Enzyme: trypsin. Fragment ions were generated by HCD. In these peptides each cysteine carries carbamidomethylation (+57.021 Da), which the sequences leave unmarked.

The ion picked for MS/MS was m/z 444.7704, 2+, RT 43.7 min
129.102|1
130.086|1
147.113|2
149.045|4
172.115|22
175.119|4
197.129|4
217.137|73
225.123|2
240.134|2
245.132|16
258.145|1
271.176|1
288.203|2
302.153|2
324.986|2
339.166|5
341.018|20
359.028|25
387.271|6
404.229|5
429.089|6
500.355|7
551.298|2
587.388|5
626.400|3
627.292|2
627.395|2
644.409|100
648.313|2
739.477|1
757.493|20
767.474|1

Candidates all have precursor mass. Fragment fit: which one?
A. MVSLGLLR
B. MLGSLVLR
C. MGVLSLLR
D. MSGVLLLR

B, peptide MLGSLVLR. Matching the b and y ions to the spectrum gives 3 for A, 9 for B, 3 for C and 3 for D.

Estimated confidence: 0.99
Labelled peaks: 175.119 (y(1)) | 217.137 (a(2)) | 240.134 (LGS-H2O internal) | 245.132 (b(2)) | 258.145 (LGS internal) | 271.176 (y(2)-NH3) | 288.203 (y(2)) | 302.153 (b(3)) | 387.271 (y(3)) | 500.355 (y(4)) | 587.388 (y(5)) | 626.400 (y(6)-H2O) | 644.409 (y(6)) | 739.477 (y(7)-H2O) | 757.493 (y(7))